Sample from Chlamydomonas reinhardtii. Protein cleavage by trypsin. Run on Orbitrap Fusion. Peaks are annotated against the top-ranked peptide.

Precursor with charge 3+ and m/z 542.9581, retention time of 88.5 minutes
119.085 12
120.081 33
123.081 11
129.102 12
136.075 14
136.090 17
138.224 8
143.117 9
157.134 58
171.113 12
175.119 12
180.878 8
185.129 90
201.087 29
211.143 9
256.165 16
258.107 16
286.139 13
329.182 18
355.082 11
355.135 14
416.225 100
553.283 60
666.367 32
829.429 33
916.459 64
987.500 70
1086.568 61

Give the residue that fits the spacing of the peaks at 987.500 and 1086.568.
Observed difference: 99.068. Matching residue: valine (V). Residue mass: 99.068.

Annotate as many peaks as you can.
y1 175.119
y4 416.225
y5 553.283
y6 666.367
y7 829.429
y8 916.459
y9 987.500
y10 1086.568
b2 185.129
b3 256.165
a2 157.134
int(VA-CO) 143.117
int(VA) 171.113
int(AE) 201.087
int(AEG) 258.107
int(EGV) 286.139
immonium Y 136.075

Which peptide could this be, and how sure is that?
{"IAAEGVVASYIHPGSR": "99%"}

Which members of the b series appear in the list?
b2 and b3.

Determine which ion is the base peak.
The signal at m/z 416.225 corresponds to y4, namely the last 4 residues (PGSR), charge 1+.

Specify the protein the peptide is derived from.
Polyprotein of EF-Ts, chloroplastic (PETs, A8J637), residues 850 to 865 (other genes whose proteins hold it: 1).